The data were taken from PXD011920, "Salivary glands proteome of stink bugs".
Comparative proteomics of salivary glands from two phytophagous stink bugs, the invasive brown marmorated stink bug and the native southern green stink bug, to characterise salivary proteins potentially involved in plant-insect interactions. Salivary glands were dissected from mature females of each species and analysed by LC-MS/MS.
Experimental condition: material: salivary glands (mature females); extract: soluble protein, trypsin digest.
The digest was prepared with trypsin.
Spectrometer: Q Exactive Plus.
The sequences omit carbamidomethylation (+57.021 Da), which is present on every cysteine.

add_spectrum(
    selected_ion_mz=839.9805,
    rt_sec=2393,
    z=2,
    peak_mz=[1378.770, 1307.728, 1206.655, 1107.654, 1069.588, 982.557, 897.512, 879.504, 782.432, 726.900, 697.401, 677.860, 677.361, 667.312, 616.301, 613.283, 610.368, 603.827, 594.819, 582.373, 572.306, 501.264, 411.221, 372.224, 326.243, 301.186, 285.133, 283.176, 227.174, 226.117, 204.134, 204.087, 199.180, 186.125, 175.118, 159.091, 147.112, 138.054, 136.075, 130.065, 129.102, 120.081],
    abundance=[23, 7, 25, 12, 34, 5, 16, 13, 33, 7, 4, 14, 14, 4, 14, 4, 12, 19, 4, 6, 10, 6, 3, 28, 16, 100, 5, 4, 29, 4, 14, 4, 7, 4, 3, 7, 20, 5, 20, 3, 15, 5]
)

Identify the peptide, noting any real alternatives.
LLVFHSSLPIAEAPGK
How sure: 0.99
Close rivals: none found

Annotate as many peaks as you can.
y1 = 147.112, y2 = 204.134, y3 = 301.186, y4 = 372.224, y5 = 501.264, y6 = 572.306, y8 = 782.432, y10 = 982.557, y11 = 1069.588, y12 = 1206.655, y12^2+ = 603.827, y13^2+ = 677.361, y14^2+ = 726.900, b2 = 227.174, b3 = 326.243, b5 = 610.368, b6 = 697.401, b8 = 897.512, b10 = 1107.654, b12 = 1307.728, b13 = 1378.770, y1-H2O = 129.102, y2-H2O = 186.125, y3-H2O = 283.176, y12-H2O^2+ = 594.819, b8-H2O = 879.504, a2 = 199.180, a5 = 582.373, APG internal = 226.117, FH internal = 285.133, PIAE internal = 411.221, imm(F) = 120.081, y13^2+ iso1 = 677.860

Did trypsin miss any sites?
Zero.

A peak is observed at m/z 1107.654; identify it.
The signal at m/z 1107.654 corresponds to b10, namely the first 10 residues (LLVFHSSLPI), charge 1+.

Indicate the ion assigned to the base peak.
The m/z 301.186 peak is y3, meaning the last 3 residues (PGK), charge 1+.

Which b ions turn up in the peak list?
b2, b3, b5, b6, b8, b10, b12 and b13.